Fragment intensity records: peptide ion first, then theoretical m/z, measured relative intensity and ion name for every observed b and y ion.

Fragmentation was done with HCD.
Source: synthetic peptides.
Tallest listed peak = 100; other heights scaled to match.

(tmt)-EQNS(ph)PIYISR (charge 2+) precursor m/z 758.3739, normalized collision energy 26
175.119;26 y1
262.151;19 y2
359.213;27 b1
375.235;20 y3
487.271;17 b2
538.298;21 y4
601.314;14 b3
748.435;100 y6
978.450;10 b6
1141.513;12 b7

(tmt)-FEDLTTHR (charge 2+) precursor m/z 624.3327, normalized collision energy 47
175.119;100 y1
312.178;13 y2
377.239;19 b1
413.226;4 y3
506.281;17 b2
514.273;5 y4
621.308;80 b3
627.357;24 y5
734.392;13 b4
742.384;4 y6
835.440;5 b5
871.427;4 y7

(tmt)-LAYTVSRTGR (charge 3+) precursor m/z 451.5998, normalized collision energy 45
175.119;33 y1
232.140;10 y2
245.148;1 y4²⁺
288.664;1 y5²⁺
333.188;19 y3
338.198;2 y6²⁺
343.254;59 b1
388.722;2 y7²⁺
414.291;100 b2
470.254;4 y8²⁺
489.289;1 y4
505.773;7 y9²⁺
576.321;5 y5
577.355;41 b3
675.390;1 y6
678.402;11 b4
776.437;3 y7
777.471;2 b5
939.501;1 y8
1010.538;1 y9

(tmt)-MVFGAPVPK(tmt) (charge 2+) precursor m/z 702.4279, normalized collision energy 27
361.211;32 b1
376.276;5 y1
460.279;46 b2
473.328;100 y2
572.397;3 y3
607.348;25 b3
664.369;14 b4
669.450;71 y4
735.406;68 b5
740.487;9 y5
797.508;22 y6
832.459;4 b6
931.527;39 b7
944.577;24 y7
1043.645;11 y8

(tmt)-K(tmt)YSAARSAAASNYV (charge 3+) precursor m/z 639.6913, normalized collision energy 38
118.086;9 y1
281.150;21 y2
294.218;5 b1²⁺
375.749;3 b2²⁺
419.265;4 b3²⁺
454.784;2 b4²⁺
490.302;3 b5²⁺
568.353;4 b6²⁺
587.428;4 b1
611.869;1 b7²⁺
647.388;5 b8²⁺
682.906;13 b9²⁺
718.425;15 b10²⁺
761.941;31 b11²⁺
818.962;100 b12²⁺
900.494;4 b13²⁺
1330.639;1 y13

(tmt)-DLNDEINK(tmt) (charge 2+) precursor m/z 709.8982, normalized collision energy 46
345.197;100 b1
376.276;29 y1
458.281;16 b2
490.319;23 y2
572.324;17 b3
603.403;9 y3
687.351;79 b4
732.445;7 y4
816.394;30 b5
847.472;3 y5
929.478;3 b6
961.515;2 y6
1043.521;2 b7

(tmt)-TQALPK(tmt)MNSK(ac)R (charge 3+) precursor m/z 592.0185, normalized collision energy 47
175.119;94 y1
331.218;51 b1
345.224;12 y2
432.257;10 y3
459.276;90 b2
530.314;100 b3
546.299;12 y4
549.358;16 b6²⁺
566.329;20 y7²⁺
643.398;47 b4
671.899;5 b8²⁺
677.340;13 y5
715.416;3 b9²⁺
722.419;4 y10²⁺
1131.651;20 y7
1244.735;3 y8
1315.772;4 y9

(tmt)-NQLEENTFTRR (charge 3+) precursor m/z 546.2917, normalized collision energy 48
166.114;2 y2²⁺
175.119;74 y1
216.638;2 y3²⁺
290.172;4 y4²⁺
331.220;2 y2
340.696;4 y5²⁺
344.213;64 b1
397.717;6 y6²⁺
432.268;3 y3
462.238;4 y7²⁺
472.272;100 b2
579.336;2 y4
583.302;1 y9²⁺
585.356;24 b3
680.384;1 y5
714.398;14 b4
843.441;4 b5
957.484;2 b6

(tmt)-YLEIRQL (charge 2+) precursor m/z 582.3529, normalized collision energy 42
132.102;10 y1
260.160;4 y2
393.234;46 b1
416.262;28 y3
452.776;27 b5²⁺
506.318;39 b2
529.346;37 y4
635.360;100 b3
658.388;10 y5
748.444;22 b4
771.472;7 y6

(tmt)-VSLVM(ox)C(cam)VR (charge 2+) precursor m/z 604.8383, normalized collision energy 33
175.119;100 y1
274.187;17 y2
329.239;95 b1
416.271;26 b2
434.218;11 y3
529.355;37 b3
581.253;2 y4
628.423;39 b4
680.322;3 y5
775.459;9 b5
793.406;2 y6
880.438;12 y7
935.489;6 b6
1034.558;2 b7

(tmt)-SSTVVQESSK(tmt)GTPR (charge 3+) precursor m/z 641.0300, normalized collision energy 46
175.119;36 y1
272.172;29 y2
317.202;26 b1
373.219;3 y3
394.253;4 y5²⁺
404.234;23 b2
430.241;12 y4
481.285;10 y7²⁺
505.282;100 b3
604.350;100 b4
609.836;3 y9²⁺
659.370;6 y10²⁺
703.419;36 b5
759.428;3 y12²⁺
774.935;3 b11²⁺
802.944;2 y13²⁺
831.477;13 b6
960.520;11 b7
961.563;13 y7
1047.552;6 b8
1090.605;11 y8
1218.664;16 y9
1317.732;13 y10
1416.801;4 y11

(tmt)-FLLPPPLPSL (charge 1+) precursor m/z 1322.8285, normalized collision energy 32
219.134;1 y2
316.187;25 y3
377.239;39 b1
429.271;4 y4
490.323;76 b2
526.324;7 y5
603.407;100 b3
623.376;65 y6
700.460;12 b4
720.429;86 y7
833.513;6 y8
1007.649;2 b7

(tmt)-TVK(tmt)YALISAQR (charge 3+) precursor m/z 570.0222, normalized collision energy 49
175.119;100 y1
303.178;13 y2
331.218;52 b1
374.215;12 y3
394.276;48 b3²⁺
430.286;25 b2
461.247;18 y4
475.807;57 b4²⁺
511.326;96 b5²⁺
567.868;33 b6²⁺
574.331;12 y5
624.410;6 b7²⁺
639.890;1 y9²⁺
667.926;2 b8²⁺
687.415;9 y6
689.424;1 y10²⁺
758.452;11 y7
787.544;3 b3
921.515;11 y8
950.608;4 b4
1021.645;3 b5